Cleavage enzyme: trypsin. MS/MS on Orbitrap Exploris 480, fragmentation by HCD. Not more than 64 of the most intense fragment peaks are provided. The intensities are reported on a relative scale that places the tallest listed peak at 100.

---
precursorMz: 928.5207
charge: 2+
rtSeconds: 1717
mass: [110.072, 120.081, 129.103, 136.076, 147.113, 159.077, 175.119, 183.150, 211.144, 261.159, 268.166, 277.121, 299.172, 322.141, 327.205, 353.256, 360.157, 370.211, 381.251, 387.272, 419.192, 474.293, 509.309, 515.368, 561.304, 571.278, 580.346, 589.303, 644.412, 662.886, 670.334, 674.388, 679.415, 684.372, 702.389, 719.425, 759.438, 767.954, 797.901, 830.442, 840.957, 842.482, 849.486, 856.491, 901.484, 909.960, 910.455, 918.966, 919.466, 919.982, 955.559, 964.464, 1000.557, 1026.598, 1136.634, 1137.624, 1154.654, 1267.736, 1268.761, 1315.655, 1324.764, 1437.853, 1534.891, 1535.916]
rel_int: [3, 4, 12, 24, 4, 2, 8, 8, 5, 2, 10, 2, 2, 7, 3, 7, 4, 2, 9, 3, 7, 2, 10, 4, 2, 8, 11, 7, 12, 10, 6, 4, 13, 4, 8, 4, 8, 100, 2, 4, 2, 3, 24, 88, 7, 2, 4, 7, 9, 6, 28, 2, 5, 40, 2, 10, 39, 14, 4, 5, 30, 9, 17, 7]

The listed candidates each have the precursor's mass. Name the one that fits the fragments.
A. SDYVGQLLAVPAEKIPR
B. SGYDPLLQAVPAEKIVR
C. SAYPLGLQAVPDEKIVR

C

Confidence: high
Marked peaks: 767.954 (y14++), 856.491 (y7), 1026.598 (y9), 1154.654 (y10), 1324.764 (y12), 955.559 (y8), 849.486 (y15++), 136.076 (immonium Y), 1534.891 (y14), 1267.736 (y11), 644.412 (y5), 580.346 (int. PLGLQA), 662.886 (y12++), 509.309 (int. PLGLQ), 268.166 (int. PLG), 1137.624 (y10-NH3), 381.251 (int. PLGL), 1437.853 (y13), 183.150 (int. PL-CO), 175.119 (y1), 702.389 (b7), 759.438 (y6), 419.192 (b4), 901.484 (b9), 589.303 (b6), 322.141 (b3), 211.144 (int. PL), 1000.557 (b10), 674.388 (a7), 830.442 (b8), 515.368 (y4), 719.425 (y13++), 684.372 (b7-H2O), 387.272 (y3), 1136.634 (y10-H2O), 561.304 (a6), 299.172 (int. GLQ), 370.211 (int. GLQA), 159.077 (b2)